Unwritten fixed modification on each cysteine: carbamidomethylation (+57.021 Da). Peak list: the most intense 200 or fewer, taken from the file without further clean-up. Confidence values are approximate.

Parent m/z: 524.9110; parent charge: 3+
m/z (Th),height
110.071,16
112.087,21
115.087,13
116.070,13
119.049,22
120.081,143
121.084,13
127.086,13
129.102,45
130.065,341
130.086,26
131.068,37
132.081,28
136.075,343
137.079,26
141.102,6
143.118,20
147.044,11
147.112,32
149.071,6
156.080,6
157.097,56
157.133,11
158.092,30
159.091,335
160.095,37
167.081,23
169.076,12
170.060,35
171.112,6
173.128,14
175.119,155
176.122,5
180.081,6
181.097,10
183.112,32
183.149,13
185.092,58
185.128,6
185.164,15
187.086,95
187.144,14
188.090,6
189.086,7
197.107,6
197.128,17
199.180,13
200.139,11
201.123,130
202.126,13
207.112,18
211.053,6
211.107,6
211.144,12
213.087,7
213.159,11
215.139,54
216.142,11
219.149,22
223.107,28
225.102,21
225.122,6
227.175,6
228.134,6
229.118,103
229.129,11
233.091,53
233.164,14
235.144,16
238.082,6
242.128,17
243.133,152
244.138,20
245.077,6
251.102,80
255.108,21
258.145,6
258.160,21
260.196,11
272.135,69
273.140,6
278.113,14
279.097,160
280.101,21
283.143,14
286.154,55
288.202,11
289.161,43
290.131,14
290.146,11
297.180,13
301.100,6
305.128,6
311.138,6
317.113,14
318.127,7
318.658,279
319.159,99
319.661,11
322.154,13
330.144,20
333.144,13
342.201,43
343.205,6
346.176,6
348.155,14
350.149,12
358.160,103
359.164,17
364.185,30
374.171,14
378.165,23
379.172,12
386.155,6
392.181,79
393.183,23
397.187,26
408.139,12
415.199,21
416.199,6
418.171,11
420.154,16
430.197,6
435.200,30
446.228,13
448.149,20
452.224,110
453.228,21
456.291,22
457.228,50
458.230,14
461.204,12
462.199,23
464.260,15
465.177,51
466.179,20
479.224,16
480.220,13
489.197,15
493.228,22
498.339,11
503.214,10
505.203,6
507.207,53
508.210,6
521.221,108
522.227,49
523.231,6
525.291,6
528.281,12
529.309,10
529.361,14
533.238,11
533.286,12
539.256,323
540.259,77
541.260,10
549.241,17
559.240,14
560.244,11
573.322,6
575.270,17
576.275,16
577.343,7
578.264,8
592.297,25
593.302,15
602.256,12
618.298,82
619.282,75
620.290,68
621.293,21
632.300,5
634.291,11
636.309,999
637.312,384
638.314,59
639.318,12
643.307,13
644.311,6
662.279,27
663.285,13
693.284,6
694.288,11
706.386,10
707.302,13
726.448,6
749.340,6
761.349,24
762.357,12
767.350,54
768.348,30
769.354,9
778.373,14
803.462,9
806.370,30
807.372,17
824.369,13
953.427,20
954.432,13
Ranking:
1) YDIEVWMPSYNR (confident, 99%)
Modifications: none
Molecular formula: C72H101N17O21S
Backbone bonds with an ion: 10 of 11
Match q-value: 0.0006
Peak identities:
112.087  imm. R-NH3
136.075  imm. Y
137.079  imm. Y M+1
157.097  PS-CO internal
158.092  y1-NH3
159.091  imm. W
160.095  imm. W M+1
167.081  PS-H2O internal
175.119  y1
176.122  y1 M+1
185.092  PS internal
201.123  DI-CO internal
202.126  DI-CO internal M+1
215.139  IE-CO internal
216.142  IE-CO internal M+1
225.122  IE-H2O internal
229.118  DI internal
243.133  IE internal
244.138  IE internal M+1
251.102  a2
258.160  VW-CO internal
272.135  y2-NH3
273.140  y2-NH3 M+1
278.113  YN internal
279.097  b2
280.101  b2 M+1
286.154  VW internal
289.161  y2
290.131  WM-CO internal
318.127  WM internal
318.658  y5²⁺
319.159  y5²⁺ M+1
319.661  y5²⁺ M+2
330.144  PSY-H2O internal
342.201  IEV internal
343.205  IEV internal M+1
348.155  PSY internal
358.160  DIE internal
359.164  DIE internal M+1
364.185  a3
374.171  b3-H2O
392.181  b3
393.183  b3 M+1
397.187  EVW-H2O internal
415.199  EVW internal
416.199  EVW internal M+1
435.200  y3-NH3
452.224  y3
453.228  y3 M+1
457.228  DIEV internal
458.230  DIEV internal M+1
462.199  PSYN internal
493.228  a4
503.214  b4-H2O
521.221  b4
522.227  b4 M+1
523.231  b4 M+2
528.281  IEVW internal
539.256  y4
540.259  y4 M+1
541.260  y4 M+2
618.298  y5-H2O
619.282  y5-NH3
636.309  y5
637.312  y5 M+1
638.314  y5 M+2
639.318  y5 M+3
749.340  y6-H2O
767.350  y6
768.348  y6 M+1
769.354  y6 M+2
778.373  a6
806.370  b6
807.372  b6 M+1
953.427  y7
954.432  y7 M+1

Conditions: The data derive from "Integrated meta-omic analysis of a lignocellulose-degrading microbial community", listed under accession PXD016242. The digesting enzyme was trypsin. Instrument: Q Exactive (fragmentation by HCD).